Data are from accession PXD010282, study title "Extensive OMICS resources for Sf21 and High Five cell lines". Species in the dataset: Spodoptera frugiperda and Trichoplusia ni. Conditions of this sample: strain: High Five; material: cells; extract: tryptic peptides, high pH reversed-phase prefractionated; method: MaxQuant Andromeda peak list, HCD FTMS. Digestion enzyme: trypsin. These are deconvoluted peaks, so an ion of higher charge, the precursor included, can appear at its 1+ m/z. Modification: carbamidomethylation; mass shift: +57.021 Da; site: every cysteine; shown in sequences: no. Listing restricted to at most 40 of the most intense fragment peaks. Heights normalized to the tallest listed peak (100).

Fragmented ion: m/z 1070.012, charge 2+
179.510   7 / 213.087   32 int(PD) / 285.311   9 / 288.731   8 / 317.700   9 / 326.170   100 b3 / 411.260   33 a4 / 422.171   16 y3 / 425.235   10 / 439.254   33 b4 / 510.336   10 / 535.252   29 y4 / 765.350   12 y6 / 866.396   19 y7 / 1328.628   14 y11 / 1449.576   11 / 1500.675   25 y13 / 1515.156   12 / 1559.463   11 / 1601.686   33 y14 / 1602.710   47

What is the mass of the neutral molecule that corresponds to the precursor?
By the relation M = (m/z − 1.00728) × 2, M is 2138.009 Da.

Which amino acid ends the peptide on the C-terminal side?
It is lysine (K).

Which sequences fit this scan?
LPDLVTGDFDSITTEICDK
Estimated confidence: 99%